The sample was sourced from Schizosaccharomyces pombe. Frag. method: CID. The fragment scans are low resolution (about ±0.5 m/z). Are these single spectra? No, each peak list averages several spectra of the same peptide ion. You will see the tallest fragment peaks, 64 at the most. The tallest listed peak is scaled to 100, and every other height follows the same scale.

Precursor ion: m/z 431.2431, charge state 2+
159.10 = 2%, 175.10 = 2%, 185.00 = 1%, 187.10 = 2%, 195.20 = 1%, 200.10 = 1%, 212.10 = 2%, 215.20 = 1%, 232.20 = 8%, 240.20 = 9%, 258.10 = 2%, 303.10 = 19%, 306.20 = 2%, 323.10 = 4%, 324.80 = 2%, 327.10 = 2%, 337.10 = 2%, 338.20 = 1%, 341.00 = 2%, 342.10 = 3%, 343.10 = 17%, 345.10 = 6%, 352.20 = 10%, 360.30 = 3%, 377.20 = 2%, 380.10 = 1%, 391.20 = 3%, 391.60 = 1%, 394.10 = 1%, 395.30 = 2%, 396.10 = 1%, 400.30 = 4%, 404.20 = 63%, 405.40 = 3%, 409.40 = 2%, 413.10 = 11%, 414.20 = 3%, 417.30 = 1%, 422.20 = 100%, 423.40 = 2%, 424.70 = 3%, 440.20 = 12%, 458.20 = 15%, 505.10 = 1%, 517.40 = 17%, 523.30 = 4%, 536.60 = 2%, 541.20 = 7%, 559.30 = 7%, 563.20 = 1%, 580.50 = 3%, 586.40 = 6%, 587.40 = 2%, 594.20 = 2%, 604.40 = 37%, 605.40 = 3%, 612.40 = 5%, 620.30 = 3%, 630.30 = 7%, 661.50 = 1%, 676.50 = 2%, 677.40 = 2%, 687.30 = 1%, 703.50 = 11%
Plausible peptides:
- GTVSLTAGR, probability 0.99
Modifications: none; Theoretical neutral mass: 860.4716 Da; Explained intensity: 77%; Bonds covered: 6 of 8; From protein: RNA cytidine acetyltransferase (nat10, P87115); Organism: Schizosaccharomyces pombe; Order not shown by the fragments: G1-T2, G8-R9
Peak annotations:
159.10 → b2
232.20 → y2
240.20 → b3-H2O
303.10 → y3
327.10 → b4-H2O
345.10 → b4
352.20 → y7++
404.20 → y4
405.40 → y4 isotope
422.20 → precursor-H2O++
440.20 → b5-H2O
458.20 → b5
517.40 → y5
541.20 → b6-H2O
559.30 → b6
586.40 → y6-H2O
587.40 → y6-H2O isotope
604.40 → y6
605.40 → y6 isotope
612.40 → b7-H2O
630.30 → b7
703.50 → y7